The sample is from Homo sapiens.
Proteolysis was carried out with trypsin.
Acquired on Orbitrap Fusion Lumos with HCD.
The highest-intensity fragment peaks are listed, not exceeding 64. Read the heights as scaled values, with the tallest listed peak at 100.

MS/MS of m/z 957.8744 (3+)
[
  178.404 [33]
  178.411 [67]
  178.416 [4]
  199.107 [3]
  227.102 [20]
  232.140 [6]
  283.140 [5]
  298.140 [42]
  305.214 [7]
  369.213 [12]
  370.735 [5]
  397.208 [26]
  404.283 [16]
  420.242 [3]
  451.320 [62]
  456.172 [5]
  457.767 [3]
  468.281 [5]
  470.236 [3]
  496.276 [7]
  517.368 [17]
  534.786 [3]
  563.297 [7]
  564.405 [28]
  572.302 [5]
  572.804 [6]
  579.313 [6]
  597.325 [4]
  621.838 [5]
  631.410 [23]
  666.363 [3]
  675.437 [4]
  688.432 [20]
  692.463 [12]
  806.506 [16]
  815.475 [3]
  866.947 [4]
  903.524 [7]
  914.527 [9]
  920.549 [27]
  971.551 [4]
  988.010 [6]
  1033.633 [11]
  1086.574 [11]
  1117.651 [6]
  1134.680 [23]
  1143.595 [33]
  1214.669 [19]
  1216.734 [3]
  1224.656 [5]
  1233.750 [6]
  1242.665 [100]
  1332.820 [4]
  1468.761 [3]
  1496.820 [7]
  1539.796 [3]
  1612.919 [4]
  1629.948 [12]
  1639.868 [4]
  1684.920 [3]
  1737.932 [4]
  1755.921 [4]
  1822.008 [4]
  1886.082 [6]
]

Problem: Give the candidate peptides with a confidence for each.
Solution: (tmtpro)-VLNGPEGDGVPEAVVTLNNQIK(tmtpro) (0.99)

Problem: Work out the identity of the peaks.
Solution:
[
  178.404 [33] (?)
  178.411 [67] (?)
  178.416 [4] (?)
  199.107 [3] (internal-PE-28)
  227.102 [20] (internal-PE)
  232.140 [6] (?)
  283.140 [5] (?)
  298.140 [42] (internal-PEA)
  305.214 [7] (tag ion)
  369.213 [12] (?)
  370.735 [5] (?)
  397.208 [26] (internal-VPEA)
  404.283 [16] (b(1))
  420.242 [3] (?)
  451.320 [62] (y(1))
  456.172 [5] (internal-PEGDG)
  457.767 [3] (?)
  468.281 [5] (?)
  470.236 [3] (internal-LNNQ)
  496.276 [7] (internal-PEAVV)
  517.368 [17] (b(2))
  534.786 [3] (?)
  563.297 [7] (?)
  564.405 [28] (y(2))
  572.302 [5] (?)
  572.804 [6] (?)
  579.313 [6] (?)
  597.325 [4] (internal-PEAVVT)
  621.838 [5] (?)
  631.410 [23] (b(3))
  666.363 [3] (?)
  675.437 [4] (y(3)-17)
  688.432 [20] (b(4))
  692.463 [12] (y(3))
  806.506 [16] (y(4))
  815.475 [3] (y(12)^2)
  866.947 [4] (?)
  903.524 [7] (y(5)-17)
  914.527 [9] (b(6))
  920.549 [27] (y(5))
  971.551 [4] (b(7))
  988.010 [6] (?)
  1033.633 [11] (y(6))
  1086.574 [11] (b(8))
  1117.651 [6] (y(7)-17)
  1134.680 [23] (y(7))
  1143.595 [33] (b(9))
  1214.669 [19] (a(10))
  1216.734 [3] (y(8)-17)
  1224.656 [5] (b(10)-18)
  1233.750 [6] (y(8))
  1242.665 [100] (b(10))
  1332.820 [4] (y(9))
  1468.761 [3] (b(12))
  1496.820 [7] (?)
  1539.796 [3] (b(13))
  1612.919 [4] (y(12)-17)
  1629.948 [12] (y(12))
  1639.868 [4] (?)
  1684.920 [3] (?)
  1737.932 [4] (b(15))
  1755.921 [4] (?)
  1822.008 [4] (?)
  1886.082 [6] (?)
]